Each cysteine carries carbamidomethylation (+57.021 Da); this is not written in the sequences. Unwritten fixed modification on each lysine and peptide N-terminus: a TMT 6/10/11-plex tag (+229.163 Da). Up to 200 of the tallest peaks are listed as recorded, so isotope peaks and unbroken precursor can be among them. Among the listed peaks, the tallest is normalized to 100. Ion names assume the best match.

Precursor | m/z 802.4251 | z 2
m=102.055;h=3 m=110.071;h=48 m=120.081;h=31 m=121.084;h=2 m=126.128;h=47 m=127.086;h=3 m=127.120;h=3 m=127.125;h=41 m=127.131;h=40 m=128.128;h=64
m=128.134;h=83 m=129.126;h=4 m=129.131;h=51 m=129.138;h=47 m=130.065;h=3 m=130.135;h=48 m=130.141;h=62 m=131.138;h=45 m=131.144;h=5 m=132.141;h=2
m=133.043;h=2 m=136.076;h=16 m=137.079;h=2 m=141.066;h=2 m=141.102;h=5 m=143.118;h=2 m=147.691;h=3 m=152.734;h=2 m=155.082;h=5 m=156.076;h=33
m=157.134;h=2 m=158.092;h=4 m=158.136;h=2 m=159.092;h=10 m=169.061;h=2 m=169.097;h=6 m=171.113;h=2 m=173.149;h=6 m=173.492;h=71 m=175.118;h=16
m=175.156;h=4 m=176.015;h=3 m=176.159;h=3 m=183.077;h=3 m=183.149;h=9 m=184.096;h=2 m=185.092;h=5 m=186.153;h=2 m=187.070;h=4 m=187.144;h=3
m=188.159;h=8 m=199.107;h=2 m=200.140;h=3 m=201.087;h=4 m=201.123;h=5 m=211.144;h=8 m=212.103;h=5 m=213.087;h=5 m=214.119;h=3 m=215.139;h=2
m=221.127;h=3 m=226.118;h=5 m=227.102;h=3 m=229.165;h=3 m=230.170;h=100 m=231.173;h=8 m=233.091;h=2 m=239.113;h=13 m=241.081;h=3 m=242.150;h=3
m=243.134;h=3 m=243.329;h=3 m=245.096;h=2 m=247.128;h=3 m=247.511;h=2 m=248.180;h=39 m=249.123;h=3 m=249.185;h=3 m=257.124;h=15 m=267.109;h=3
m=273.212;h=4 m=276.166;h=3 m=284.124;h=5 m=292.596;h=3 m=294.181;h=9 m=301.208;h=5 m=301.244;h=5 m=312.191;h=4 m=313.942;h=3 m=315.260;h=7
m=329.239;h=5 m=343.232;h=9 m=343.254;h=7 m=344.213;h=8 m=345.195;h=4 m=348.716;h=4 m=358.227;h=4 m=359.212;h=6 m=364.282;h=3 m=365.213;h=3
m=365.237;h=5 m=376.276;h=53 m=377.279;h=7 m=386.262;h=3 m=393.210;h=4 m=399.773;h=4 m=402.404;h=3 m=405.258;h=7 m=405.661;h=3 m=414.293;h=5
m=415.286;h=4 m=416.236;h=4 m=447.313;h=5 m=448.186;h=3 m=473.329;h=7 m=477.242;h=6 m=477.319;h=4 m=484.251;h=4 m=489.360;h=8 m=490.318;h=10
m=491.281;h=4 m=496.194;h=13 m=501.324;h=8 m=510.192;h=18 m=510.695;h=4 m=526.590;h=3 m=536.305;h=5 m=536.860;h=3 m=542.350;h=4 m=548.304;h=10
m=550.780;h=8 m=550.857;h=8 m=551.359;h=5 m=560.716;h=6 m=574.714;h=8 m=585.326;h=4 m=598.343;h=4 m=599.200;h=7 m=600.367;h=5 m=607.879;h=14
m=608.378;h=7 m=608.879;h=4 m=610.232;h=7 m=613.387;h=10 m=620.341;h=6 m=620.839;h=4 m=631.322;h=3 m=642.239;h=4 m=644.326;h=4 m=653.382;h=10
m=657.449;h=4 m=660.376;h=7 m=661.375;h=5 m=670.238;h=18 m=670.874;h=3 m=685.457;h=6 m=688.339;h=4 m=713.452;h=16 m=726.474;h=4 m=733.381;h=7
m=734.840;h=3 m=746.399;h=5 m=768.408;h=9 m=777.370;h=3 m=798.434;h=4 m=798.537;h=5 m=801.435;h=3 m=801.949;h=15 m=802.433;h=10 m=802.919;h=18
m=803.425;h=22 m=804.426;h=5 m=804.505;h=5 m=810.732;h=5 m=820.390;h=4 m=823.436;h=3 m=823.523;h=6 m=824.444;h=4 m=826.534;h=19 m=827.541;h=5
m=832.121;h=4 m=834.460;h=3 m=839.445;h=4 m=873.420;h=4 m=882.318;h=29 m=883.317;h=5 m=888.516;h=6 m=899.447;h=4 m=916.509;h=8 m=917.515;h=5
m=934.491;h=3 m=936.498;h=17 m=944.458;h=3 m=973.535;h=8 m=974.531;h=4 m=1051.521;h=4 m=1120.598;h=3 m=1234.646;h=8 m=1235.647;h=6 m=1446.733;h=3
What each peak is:
y(1) +H: 156.076
y(2) +T: 257.124
y(5) +GGL: 484.251
y(6) +F: 631.322
y(7) +G: 688.339
b(1) +N: 344.213
b(2) +F: 491.281
b(3) +G: 548.304
b(5) +PT: 746.399
b(7) +GI: 916.509
b(8) +G: 973.535
b(9) +F: 1120.598
b(11) +GG: 1234.646
y(2)-H2O: 239.113
a(7): 888.516
imm. H: 110.071
imm. F: 120.081
intact tag: 230.170
tag reporter: 126.128
tag reporter: 127.120
tag reporter: 127.125
tag reporter: 127.131
tag reporter: 128.128
tag reporter: 128.134
tag reporter: 129.126
tag reporter: 129.131
tag reporter: 129.138
tag reporter: 130.135
tag reporter: 130.141
tag reporter: 131.138
tag reporter: 131.144
imm. F iso1: 121.084
tag reporter iso1: 132.141
intact tag iso1: 231.173
b(7) iso1: 917.515
b(8) iso1: 974.531
b(11) iso1: 1235.647
Peptide: NFGPTGIGFGGLTH
ID confidence: probable
PTMs: only the fixed ones; Share of listed intensity explained: 45%; Bonds covered: 10 of 13; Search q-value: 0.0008; Protein: Cysteine and glycine rich protein 3 (CSRP3, F6Q6A7); Cleavage: one end was not made by the enzyme; Residues the ladder does not order: P4-T5, G6-I7

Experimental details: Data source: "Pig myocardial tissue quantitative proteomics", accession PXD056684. organism=Sus scrofa domesticus. Sample details: strain: Large White; material: myocardial tissue. The protease here was trypsin. The spectra come from Orbitrap Fusion, and fragmentation was by HCD.